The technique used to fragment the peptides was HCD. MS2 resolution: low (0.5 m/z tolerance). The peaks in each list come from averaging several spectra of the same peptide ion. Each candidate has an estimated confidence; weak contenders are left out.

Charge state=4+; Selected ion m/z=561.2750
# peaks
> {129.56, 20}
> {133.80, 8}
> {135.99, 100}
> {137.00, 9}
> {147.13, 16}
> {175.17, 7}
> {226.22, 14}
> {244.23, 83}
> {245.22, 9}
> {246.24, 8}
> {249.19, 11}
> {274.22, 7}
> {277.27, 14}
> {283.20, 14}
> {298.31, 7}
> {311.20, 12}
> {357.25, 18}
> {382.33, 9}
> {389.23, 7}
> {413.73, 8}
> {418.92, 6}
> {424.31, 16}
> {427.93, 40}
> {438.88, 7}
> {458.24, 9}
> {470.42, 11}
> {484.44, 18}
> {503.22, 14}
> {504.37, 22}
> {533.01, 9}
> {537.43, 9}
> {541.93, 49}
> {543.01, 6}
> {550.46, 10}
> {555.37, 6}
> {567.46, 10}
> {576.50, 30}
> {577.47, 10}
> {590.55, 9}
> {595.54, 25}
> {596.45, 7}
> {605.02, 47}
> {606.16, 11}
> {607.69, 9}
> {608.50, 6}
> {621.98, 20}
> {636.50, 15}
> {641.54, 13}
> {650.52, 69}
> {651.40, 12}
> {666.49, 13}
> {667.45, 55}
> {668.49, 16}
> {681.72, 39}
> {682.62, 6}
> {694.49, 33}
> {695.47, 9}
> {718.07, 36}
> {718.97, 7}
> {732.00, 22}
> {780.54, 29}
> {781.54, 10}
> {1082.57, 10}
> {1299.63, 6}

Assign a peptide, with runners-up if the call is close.
ERATHVC(cam)LDC(cam)GYIYFLPK - 99%

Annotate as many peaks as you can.
147.13: y1
244.23: y2
504.37: y4
667.45: y5
780.54: y6
458.24: b4
298.31: b5²⁺
694.49: b6
427.93: b7²⁺
484.44: b8²⁺
1082.57: b9
541.93: b9²⁺
621.98: b10²⁺
1299.63: b11
650.52: b11²⁺
732.00: b12²⁺
226.22: y2-H2O
533.01: b9-H2O²⁺
641.54: b11-H2O²⁺
357.25: b3 or y3
135.99: Imm-Y
668.49: y5 M+1
695.47: b6 M+1
781.54: y6 M+1